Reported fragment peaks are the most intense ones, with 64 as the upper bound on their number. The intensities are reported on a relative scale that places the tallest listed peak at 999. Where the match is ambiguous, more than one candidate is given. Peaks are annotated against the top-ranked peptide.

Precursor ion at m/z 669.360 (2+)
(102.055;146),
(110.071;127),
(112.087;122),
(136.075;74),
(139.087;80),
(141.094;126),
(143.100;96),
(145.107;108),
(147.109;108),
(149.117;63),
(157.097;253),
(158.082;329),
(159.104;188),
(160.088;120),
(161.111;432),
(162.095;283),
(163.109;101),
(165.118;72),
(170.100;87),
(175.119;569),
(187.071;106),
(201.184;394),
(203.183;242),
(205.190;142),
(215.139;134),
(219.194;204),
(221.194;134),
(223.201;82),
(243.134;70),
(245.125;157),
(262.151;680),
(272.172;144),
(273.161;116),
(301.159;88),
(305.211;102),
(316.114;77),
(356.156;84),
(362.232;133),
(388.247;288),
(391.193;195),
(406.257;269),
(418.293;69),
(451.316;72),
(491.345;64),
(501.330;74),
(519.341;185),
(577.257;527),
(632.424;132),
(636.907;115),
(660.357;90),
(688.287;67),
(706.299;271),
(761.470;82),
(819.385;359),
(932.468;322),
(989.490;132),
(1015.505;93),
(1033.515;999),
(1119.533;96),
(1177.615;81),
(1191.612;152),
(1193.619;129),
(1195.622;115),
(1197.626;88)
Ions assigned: 175.119 -> y1 +R | 262.151 -> y2 +S | 391.193 -> y3 +E | 577.257 -> y5 +GE | 706.299 -> y6 +E | 819.385 -> y7 +L | 932.468 -> y8 +L | 406.257 -> b1 +[+304.2054]-T | 519.341 -> b2 +L | 632.424 -> b3 +L | 761.470 -> b4 +E | 245.125 -> y2-NH3 | 688.287 -> y6-H2O | 501.330 -> b2-H2O | 491.345 -> a2 | 660.357 -> precursor-H2O²⁺ | 316.114 -> internal-EGE | 102.055 -> immonium E | 112.087 -> immonium R-NH3 | 305.211 -> cleaved tag
Possible sequences:
1. [+304.2054]-TLLEGEESR, 99%
Calculated monoisotopic mass: 1336.7141 Da
Explained intensity: 39%
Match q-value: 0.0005
Protein: Keratin, type II cytoskeletal 1 (KRT1, P04264)

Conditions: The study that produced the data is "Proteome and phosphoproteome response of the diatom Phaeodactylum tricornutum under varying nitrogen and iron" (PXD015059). organism=Phaeodactylum tricornutum. Protein digestion was performed with trypsin. MS instrument: LTQ Orbitrap Velos.